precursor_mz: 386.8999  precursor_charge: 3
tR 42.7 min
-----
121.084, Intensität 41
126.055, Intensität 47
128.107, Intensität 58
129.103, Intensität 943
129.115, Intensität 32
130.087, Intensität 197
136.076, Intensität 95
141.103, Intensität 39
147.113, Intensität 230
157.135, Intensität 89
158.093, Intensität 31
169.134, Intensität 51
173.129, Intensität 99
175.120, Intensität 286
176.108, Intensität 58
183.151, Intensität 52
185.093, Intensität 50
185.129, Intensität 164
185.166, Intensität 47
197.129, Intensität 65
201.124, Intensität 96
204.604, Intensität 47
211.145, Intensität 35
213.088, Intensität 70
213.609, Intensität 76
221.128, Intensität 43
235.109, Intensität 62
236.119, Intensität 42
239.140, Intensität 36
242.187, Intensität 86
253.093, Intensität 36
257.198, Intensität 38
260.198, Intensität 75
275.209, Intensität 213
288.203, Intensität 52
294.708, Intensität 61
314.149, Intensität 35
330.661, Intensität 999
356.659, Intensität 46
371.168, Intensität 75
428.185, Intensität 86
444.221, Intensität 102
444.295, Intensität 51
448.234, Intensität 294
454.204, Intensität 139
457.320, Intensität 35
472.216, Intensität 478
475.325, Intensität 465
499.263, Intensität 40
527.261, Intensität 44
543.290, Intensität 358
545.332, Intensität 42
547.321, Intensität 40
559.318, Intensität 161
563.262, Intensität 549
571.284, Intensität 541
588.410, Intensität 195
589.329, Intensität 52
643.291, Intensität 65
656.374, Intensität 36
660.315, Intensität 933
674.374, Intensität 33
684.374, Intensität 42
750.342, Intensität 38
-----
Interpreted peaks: y(1) (147.113), y(2) (260.198), y(4) (475.325), y(5) (588.410), y(5)(2+) (294.708), b(5) (571.284), b(6) (684.374), y(1)-H2O (129.103), y(1)-NH3 (130.087), y(2)-H2O (242.187), a(5) (543.290), a(6) (656.374)
Plausible peptides:
* NQINTLKSIK (90%)
Calculated monoisotopic mass: 1157.6768 Da
Mass error: +0.9 ppm
Intensity explained: 33%
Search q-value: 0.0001
Observed mass: 1157.678 Da
Order not fixed by the main ion series: N1-T5, K7-S8

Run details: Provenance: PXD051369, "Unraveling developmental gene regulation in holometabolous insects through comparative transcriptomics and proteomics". Sample source (organism): Bombyx mori. Experimental condition: material: whole animal; time: pupa, day 3 post-pupation; stage: pupa. Digest: trypsin. Instrument: Orbitrap Exploris 480; fragmentation: HCD.